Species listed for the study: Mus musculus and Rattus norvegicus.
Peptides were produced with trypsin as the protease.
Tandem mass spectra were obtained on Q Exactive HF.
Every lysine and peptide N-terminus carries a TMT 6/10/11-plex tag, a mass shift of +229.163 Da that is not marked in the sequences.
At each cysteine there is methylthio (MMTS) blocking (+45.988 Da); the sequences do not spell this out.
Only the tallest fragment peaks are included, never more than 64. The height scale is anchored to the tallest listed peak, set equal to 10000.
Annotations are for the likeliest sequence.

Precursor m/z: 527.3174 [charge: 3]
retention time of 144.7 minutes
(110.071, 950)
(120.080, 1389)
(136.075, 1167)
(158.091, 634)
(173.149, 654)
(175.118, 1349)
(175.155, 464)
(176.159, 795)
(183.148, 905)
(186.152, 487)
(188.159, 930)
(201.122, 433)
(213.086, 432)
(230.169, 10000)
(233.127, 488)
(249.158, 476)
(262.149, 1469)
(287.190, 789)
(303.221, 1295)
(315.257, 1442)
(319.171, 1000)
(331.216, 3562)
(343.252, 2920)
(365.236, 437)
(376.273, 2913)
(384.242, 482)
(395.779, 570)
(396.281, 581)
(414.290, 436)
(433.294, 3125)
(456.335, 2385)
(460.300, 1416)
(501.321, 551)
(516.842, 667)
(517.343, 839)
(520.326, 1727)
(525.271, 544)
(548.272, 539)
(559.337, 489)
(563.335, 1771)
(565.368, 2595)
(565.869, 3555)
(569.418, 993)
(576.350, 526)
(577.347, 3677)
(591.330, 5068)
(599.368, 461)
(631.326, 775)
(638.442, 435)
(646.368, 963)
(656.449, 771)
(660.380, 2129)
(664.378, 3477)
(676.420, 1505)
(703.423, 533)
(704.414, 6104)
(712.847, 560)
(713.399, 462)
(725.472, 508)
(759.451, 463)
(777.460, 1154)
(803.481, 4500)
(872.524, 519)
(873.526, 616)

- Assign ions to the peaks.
  376.273 is y(1) +K, 433.294 is y(2) +G, 520.326 is y(3) +S, 577.347 is y(4) +G, 664.378 is y(5) +S, 777.460 is y(6) +L, 331.216 is b(1) +T, 591.330 is b(3) +PY, 704.414 is b(4) +I, 803.481 is b(5) +V, 559.337 is y(4)-H2O, 646.368 is y(5)-H2O, 759.451 is y(6)-H2O, 303.221 is a(1), 563.335 is a(3), 676.420 is a(4), 201.122 is int. LS, 136.075 is Imm-Y, 230.169 is cleaved tag

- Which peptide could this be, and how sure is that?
  TPYIVLSGSGK
Match probability: 0.99

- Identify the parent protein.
  U4/U6.U5 tri-snRNP-associated protein 1 (Sart1, Q9Z315, Mus musculus), residues 787 to 797; the same sequence is also encoded elsewhere (other genes: 1).